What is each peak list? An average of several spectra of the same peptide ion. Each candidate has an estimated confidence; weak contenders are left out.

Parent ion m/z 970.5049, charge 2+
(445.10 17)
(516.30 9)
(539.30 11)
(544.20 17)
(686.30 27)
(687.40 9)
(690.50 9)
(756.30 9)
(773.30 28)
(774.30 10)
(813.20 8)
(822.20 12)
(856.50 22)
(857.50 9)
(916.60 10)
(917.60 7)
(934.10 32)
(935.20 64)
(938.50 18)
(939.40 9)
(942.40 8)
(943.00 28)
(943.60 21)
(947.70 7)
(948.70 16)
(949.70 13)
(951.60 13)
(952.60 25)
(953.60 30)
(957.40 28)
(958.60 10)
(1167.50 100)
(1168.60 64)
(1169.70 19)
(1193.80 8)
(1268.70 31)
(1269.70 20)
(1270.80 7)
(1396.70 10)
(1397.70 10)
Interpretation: Q[Gln->pyro-Glu]ADFVQTPITGIFGGHIR
Certainty: 99%
Mods: cyclisation to pyroglutamate on Q1; Chemical formula: C89H134N24O25; Explained intensity: 57%; Source protein: Ubiquitin carboxyl-terminal hydrolase 10 (Usp10, Q3KR59); Residues: 590-607; Organism: Rattus norvegicus
Assigned peaks:
mz,ion
445.10,b4
516.30,a5
539.30,y5
544.20,b5
686.30,y6
687.40,y6 M+1
756.30,b7-NH3
773.30,b7
774.30,b7 M+1
813.20,y15-H2O++
822.20,y15++
856.50,y8
857.50,y8 M+1
957.40,y9
958.60,y9 M+1
1167.50,y11
1168.60,y11 M+1
1268.70,y12
1269.70,y12 M+1
1396.70,y13
1397.70,y13 M+1

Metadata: The sample derives from Rattus norvegicus. Ion dissociation was performed by CID. Expect fragment mass errors of up to 0.5 m/z.